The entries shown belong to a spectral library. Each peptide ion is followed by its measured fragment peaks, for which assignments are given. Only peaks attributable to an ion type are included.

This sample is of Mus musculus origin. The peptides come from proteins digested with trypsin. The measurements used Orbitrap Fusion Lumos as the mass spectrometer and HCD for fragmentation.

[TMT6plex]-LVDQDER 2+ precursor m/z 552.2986
158.092 65 y1-NH3
175.119 471 y1
230.170 590 cleaved tag
286.151 42 y2-H2O
287.135 77 y2-NH3
304.162 999 y2
315.259 94 a1
343.254 182 b1
414.326 48 a2
442.323 129 b2
547.247 198 y4
557.350 591 b3
657.415 49 a4
662.271 57 y5
685.408 121 b4
761.343 128 y6
800.435 789 b5
How sure: confident, 99%

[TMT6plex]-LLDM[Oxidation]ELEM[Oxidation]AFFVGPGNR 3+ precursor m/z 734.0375
120.081 509 immonium F
155.081 64 internal GP
175.119 174 y1
191.085 70 internal M[Oxidation]A-CO
212.103 70 internal GPG
219.080 65 internal M[Oxidation]A
230.170 171 cleaved tag
243.134 86 internal EL
259.075 122 internal M[Oxidation]E-H2O
272.135 59 y2-NH3
277.085 171 internal M[Oxidation]E
315.259 65 a1
343.254 190 b1
348.122 58 internal EM[Oxidation]A
390.169 59 internal M[Oxidation]EL
426.210 131 y4-NH3
443.236 281 y4
456.338 147 b2
483.231 258 y5-NH3
500.258 855 y5
571.365 626 b3
582.298 69 y6-NH3
599.326 477 y6
654.403 133 b4-CH4SO
718.401 292 b4
746.394 578 y7
783.445 363 b5-CH4SO
819.448 118 a5
847.443 999 b5
893.462 288 y8
896.528 109 b6-CH4SO
960.526 306 b6
961.530 306 b6 isotope
964.499 220 y9
1025.570 143 b7-CH4SO
1047.536 155 y10-CH4SO
1048.540 201 y10-CH4SO isotope
1089.569 229 b7
1090.572 299 b7 isotope
1176.579 121 y11-CH4SO
How sure: confident, 99%

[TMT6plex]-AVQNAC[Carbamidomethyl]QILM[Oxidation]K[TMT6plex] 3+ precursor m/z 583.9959
133.043 177 immonium C(cam)
230.170 529 cleaved tag
273.212 59 a1
301.208 169 b1
376.276 572 y1
400.276 514 b2
459.313 662 y2-CH4SO
523.312 442 y2
528.335 678 b3
572.397 919 y3-CH4SO
614.383 124 a4
636.396 498 y3
642.378 999 b4
685.420 189 a5
685.481 296 y4-CH4SO
713.415 813 b5
749.480 152 y4
813.540 97 y5-CH4SO
845.450 155 a6
873.445 361 b6
973.508 121 a7
1001.504 415 b7
How sure: confident, 99%

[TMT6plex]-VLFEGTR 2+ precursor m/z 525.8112
120.081 183 immonium F
158.092 340 y1-NH3
159.076 58 internal GT
175.119 636 y1
230.170 999 cleaved tag
233.165 76 internal LF-CO
259.140 117 y2-NH3
261.160 63 internal LF
276.167 49 y2
277.118 62 internal FE
301.244 449 a1
316.162 217 y3-NH3
329.239 655 b1
333.188 681 y3
414.328 63 a2
442.323 805 b2
445.204 71 y4-NH3
462.231 92 y4
516.805 96 precursor-H2O 2+
561.396 147 a3
589.391 735 b3
592.272 91 y5-NH3
609.299 216 y5
690.438 217 a4
705.355 77 y6-NH3
718.433 745 b4
722.382 755 y6
775.454 550 b5
848.506 140 a6
858.490 42 b6-H2O
876.502 95 b6
How sure: confident, 99%

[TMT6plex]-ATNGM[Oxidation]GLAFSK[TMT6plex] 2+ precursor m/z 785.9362
230.170 212 cleaved tag
273.212 41 a1
301.208 78 b1
358.266 14 y1-H2O
374.260 25 a2
376.276 103 y1
402.255 32 b2
463.308 73 y2
488.303 46 a3
516.298 35 b3
573.320 33 b4
610.376 65 y3
656.357 22 b5-CH4SO
681.413 74 y4
713.378 47 b6-CH4SO
753.938 999 precursor-CH4SO 2+
794.497 25 y5
826.462 45 b7-CH4SO
851.518 78 y6
897.498 76 b8-CH4SO
934.555 31 y7-CH4SO
991.576 57 y8-CH4SO
1044.567 47 b9-CH4SO
1105.619 53 y9-CH4SO
1108.568 13 b9
1131.598 23 b10-CH4SO
1206.667 64 y10-CH4SO
How sure: confident, 99%